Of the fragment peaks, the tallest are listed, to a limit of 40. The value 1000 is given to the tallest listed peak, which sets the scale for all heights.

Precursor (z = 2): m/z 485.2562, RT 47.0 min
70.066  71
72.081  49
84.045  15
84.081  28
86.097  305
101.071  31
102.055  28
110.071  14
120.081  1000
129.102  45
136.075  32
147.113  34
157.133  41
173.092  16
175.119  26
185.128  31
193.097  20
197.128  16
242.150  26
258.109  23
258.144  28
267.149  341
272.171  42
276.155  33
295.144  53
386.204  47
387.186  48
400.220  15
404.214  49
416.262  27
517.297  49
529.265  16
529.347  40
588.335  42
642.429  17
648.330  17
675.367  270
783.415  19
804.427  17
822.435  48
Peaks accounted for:
y1 +K	147.113
y2 +E	276.155
y3 +Q	404.214
y4 +I	517.297
y5 +A	588.335
y6 +S	675.367
y7 +F	822.435
b2 +FF	295.144
y1-18	129.102
y2-18	258.144
y3-18	386.204
y3-17	387.186
y7-18	804.427
a2	267.149
int(AI-28)	157.133
int(AI)	185.128
int(IQ)	242.150
int(QE)	258.109
int(SAIQ)	400.220
immonium E-18	84.045
immonium K-17	84.081
immonium L/I	86.097
immonium Q	101.071
immonium E	102.055
immonium F	120.081
Interpretation: FFSAIQEK
Assignment confidence: 99%
PTMs: none; Formula: C46H68N10O13; Calculated monoisotopic mass: 968.4967 Da; Bonds covered: 7 of 7; Species: Giardia intestinalis; Neutral mass: 968.498 Da; Stretches of unproven order: none

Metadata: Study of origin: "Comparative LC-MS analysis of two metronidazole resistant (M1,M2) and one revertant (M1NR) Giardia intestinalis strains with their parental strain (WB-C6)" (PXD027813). Sample organism: Giardia lamblia ATCC 50803. Trophozoites grown to 80% confluence in TYI-S-33, PBS-washed pellets lysed in octyl glucopyranoside/6 M urea, reduced, alkylated, on-filter trypsin digest; label-free 150 min C18 reversed-phase gradient on Q Exactive Plus Orbitrap. Sample details: material: trophozoite cells; medium: TYI-S-33; strain: WB-C6; genotype: parental, metronidazole sensitive. Proteolytic enzyme: trypsin. The mass spectrometer used was Q Exactive Plus, with HCD as the fragmentation method.